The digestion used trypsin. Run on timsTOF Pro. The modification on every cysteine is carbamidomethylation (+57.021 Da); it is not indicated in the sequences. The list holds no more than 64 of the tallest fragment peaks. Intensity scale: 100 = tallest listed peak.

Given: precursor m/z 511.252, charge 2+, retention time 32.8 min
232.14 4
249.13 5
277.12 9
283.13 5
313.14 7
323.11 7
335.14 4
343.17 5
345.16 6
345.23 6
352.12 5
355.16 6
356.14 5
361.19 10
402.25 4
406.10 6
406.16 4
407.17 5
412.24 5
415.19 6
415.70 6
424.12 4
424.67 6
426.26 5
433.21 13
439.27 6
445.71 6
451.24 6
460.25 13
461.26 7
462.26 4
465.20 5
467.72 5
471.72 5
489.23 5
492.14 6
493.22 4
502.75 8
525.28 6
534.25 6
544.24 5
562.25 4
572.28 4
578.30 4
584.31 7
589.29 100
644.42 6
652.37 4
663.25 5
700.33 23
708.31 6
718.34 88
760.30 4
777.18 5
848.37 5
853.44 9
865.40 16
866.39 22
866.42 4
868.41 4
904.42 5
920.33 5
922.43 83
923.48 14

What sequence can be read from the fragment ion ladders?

Given a precursor m/z of 511.252 and a charge of 2+, the neutral mass equals 1020.489 Da.

y ions, from the C-terminus, starting at water plus a proton (19.018):
y2 232.14: +213.12 = tentatively G + R, or N + V, order unknown
y3 361.19: +129.05 = E
y4 460.25: +99.06 = V
y5 589.29: +129.04 = E
y6 718.34: +129.05 = E
y7 865.40: +147.06 = F
y8 922.43: +57.03 = G
Last y -> MH+ (whole peptide): 99.07 = V

b-ion series, N-terminus onward, starting at 1.007 (a proton):
b(n) 433.21: +432.20 = an unassigned stretch
b(n) 562.25: +129.04 = E

So far the sequence reads VGFEEVE{213.12}, with masses in place of the unread parts.

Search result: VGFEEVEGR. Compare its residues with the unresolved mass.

213.12 = GR (calculated 213.123)
The peptide's calculated mass is 1020.488 Da.

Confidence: almost certain, 99%
Fragment annotation:
y(5)	589.29
y(6)	718.34
y(8)	922.43
y(6)-H2O	700.33
y(7)	865.40
y(4)	460.25
b(4)	433.21
y(3)	361.19
internal-FE	277.12
b(4)-H2O	415.19
b(5)-H2O	544.24
y(3)-H2O	343.17
y(8)-H2O	904.42
internal-FEE	406.16
b(5)	562.25
y(2)	232.14